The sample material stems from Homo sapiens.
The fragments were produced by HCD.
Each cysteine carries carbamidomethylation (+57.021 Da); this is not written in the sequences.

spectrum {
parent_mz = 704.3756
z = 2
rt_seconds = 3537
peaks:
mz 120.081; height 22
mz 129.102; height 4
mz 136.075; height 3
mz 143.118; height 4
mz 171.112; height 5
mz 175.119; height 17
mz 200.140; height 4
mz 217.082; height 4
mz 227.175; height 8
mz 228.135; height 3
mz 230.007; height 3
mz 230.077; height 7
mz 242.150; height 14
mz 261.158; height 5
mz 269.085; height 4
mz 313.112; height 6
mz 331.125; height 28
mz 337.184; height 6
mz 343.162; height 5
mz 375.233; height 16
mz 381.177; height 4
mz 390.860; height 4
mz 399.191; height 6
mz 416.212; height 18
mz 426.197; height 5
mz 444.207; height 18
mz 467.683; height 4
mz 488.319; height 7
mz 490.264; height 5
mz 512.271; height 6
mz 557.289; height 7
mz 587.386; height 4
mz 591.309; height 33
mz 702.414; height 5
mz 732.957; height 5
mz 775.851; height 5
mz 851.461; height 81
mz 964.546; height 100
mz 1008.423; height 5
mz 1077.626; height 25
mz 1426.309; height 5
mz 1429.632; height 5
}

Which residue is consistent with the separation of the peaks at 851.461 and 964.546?
A difference of 113.085 is observed; it matches leucine or isoleucine (L/I), residue mass 113.084.

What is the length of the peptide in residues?
It has 12 residues.

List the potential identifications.
1. TN(deam)NILFLTDVTR (98%)

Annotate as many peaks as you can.
120.08	immonium F
175.12	y1
200.14	internal NI-CO
217.08	b2
227.18	internal IL
228.14	internal NI
230.08	internal N(deam)N
261.16	internal LF
313.11	b3-H2O
331.13	b3
343.16	internal N(deam)NI
375.23	y3
416.21	a4
426.20	b4-H2O
444.21	b4
490.26	y4
557.29	b5
591.31	y5
851.46	y7
964.55	y8
1077.63	y9

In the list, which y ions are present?
y1, y3, y4, y5, y7, y8 and y9.

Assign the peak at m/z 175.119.
m/z 175.119 represents y1, namely the last residue (R), charge 1+.

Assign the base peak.
The signal at m/z 964.546 corresponds to y8, namely the last 8 residues (LFLTDVTR), charge 1+.